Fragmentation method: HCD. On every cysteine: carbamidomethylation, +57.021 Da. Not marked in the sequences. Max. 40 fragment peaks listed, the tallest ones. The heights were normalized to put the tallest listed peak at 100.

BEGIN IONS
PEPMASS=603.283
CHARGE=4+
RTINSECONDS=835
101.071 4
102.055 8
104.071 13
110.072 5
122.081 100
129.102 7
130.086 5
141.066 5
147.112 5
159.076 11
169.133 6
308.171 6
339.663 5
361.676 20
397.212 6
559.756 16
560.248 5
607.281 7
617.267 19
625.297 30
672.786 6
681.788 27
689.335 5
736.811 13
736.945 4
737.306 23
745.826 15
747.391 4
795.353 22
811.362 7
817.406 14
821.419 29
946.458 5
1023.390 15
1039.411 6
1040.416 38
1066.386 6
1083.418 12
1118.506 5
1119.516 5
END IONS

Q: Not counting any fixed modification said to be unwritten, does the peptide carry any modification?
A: Yes, it bears deamidation on N12.

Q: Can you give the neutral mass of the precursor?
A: Neutral mass: 2409.103 Da; formula: (m/z − 1.00728) × 4.

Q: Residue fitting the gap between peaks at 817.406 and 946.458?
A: The gap equals 129.052 and corresponds to glutamate (E), which has a residue mass of 129.043.

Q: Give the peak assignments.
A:
- 147.112: y1
- 817.406: y8
- 946.458: y9
- 1118.506: y11
- 559.756: y11^2
- 617.267: y12^2
- 681.788: y13^2
- 745.826: y14^2
- 795.353: y15^2
- 308.171: b3
- 625.297: b6
- 361.676: b7^2
- 821.419: b8
- 129.102: y1-18
- 130.086: y1-17
- 672.786: y13-18^2
- 736.811: y14-18^2
- 737.306: y14-17^2
- 607.281: b6-18
- 101.071: imm(Q)
- 102.055: imm(E)
- 110.072: imm(H)
- 1119.516: y11+i

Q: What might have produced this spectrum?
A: {"AVHSTEPVVQEN(+0.98)GDEAGEGREAK": "very strong"}

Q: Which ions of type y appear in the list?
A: y1, y8, y9, y11, y12, y13, y14 and y15.

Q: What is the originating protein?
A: Vigilin (HDLBP, Q00341), residues 916 to 938.

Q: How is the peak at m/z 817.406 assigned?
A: The peak at m/z 817.406 is assigned to y8, which represents the last 8 residues (AGEGREAK), charge 1+.